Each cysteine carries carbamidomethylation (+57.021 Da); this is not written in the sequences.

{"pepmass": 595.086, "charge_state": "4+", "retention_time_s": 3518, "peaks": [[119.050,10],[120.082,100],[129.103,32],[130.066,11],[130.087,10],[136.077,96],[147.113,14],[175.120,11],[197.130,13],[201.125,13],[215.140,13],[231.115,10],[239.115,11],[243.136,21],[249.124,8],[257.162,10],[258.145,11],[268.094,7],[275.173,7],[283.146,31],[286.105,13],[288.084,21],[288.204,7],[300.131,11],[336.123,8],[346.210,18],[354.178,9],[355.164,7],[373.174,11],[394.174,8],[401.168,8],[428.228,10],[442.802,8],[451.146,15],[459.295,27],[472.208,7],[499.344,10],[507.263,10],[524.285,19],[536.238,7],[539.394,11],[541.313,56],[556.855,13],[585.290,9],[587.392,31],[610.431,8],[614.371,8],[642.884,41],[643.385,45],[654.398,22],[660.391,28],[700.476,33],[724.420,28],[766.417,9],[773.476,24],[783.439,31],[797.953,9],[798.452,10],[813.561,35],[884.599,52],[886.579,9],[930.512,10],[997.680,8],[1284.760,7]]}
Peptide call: KNQGILEFYGDDIALLKLAQK
P(correct): 0.99
Competing matches: nothing close
Mods: none | Monoisotopic mass: 2376.3053 Da | Share of listed intensity explained: 76% | Bonds covered: 17 of 20 | Measured neutral mass: 2376.315 Da
Labelled peaks: 120.08 Imm-F; 136.08 Imm-Y; 541.31 b(5); 884.60 y(8); 643.39 y(12) 2+ 13C; 642.88 y(12) 2+; 813.56 y(7); 700.48 y(6); 129.10 y(1)-H2O; 587.39 y(5); 783.44 b(7); 724.42 y(13) 2+; 459.30 y(4); 654.40 b(6); 288.08 internal GDD; 243.14 internal LE; 524.29 b(5)-NH3; 346.21 y(3); 451.15 internal YGDD; 147.11 y(1); 215.14 internal LE-CO; 556.86 y(10) 2+; 300.13 internal NQG; 258.15 y(2)-NH3; 257.16 y(2)-H2O; 499.34 y(9) 2+; 798.45 y(14) 2+ 13C; 130.09 y(1)-NH3; 428.23 b(4); 930.51 b(8); 354.18 b(3)-NH3; 797.95 y(14) 2+; 766.42 b(7)-NH3; 336.12 internal YGD; 442.80 y(8) 2+; 401.17 internal GDDI; 614.37 y(11) 2+; 997.68 y(9); 275.17 y(2); 1284.76 y(12)

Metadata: The specimen is from Homo sapiens. The protease here was trypsin. Fragmentation was done with HCD.